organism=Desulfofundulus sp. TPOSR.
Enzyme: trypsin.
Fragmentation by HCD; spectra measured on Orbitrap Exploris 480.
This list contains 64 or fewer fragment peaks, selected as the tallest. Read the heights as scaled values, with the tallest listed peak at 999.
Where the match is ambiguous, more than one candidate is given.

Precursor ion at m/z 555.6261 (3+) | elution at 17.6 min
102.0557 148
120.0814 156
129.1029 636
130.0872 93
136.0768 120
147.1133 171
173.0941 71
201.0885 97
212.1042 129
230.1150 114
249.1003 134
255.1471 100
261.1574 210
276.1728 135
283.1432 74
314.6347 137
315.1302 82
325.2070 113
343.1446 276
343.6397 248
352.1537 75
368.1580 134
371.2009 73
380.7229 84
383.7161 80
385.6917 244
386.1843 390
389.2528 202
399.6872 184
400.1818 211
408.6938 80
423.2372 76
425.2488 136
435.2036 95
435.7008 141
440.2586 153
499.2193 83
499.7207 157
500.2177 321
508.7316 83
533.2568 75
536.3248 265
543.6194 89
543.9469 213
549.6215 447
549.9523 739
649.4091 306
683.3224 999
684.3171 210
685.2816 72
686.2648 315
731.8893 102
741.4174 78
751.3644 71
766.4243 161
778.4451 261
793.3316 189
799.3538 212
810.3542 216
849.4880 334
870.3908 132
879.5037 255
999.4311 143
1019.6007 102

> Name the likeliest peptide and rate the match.
- QHNHEGLAELFKNK (99%)

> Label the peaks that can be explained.
E immonium at 102.0557, F immonium at 120.0814, y1-H2O at 129.1029, y1-NH3 at 130.0872, y1 at 147.1133, internal-AE-CO at 173.0941, internal-AE at 201.0885, b2-NH3 at 249.1003, y2 at 261.1574, internal-FK at 276.1728, b5-H2O(2+) at 314.6347, b5-NH3(2+) at 315.1302, y5(2+) at 325.2070, b6-H2O(2+) at 343.1446, b6-NH3(2+) at 343.6397, b6(2+) at 352.1537, y6-H2O(2+) at 380.7229, y3 at 389.2528, b7-H2O(2+) at 399.6872, b7-NH3(2+) at 400.1818, b7(2+) at 408.6938, y7(2+) at 425.2488, b8-H2O(2+) at 435.2036, b8-NH3(2+) at 435.7008, b4-H2O at 499.2193, b9-H2O(2+) at 499.7207, b9-NH3(2+) at 500.2177, b9(2+) at 508.7316, y4 at 536.3248, parent-H2O(3+) at 549.6215, parent-NH3(3+) at 549.9523, y5 at 649.4091, b6-H2O at 685.2816, b6-NH3 at 686.2648, b13-NH3(2+) at 751.3644, y6 at 778.4451, b7-NH3 at 799.3538, y7 at 849.4880, b8-NH3 at 870.3908, b9-NH3 at 999.4311, y9 at 1019.6007

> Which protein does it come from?
Diguanylate cyclase (GFC01_16700, A0A6N7IUS0, Desulfofundulus thermobenzoicus), residues 44 to 57; number of other genes with the same peptide: 1.

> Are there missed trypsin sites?
The chain stayed uncut after K12, which makes 1.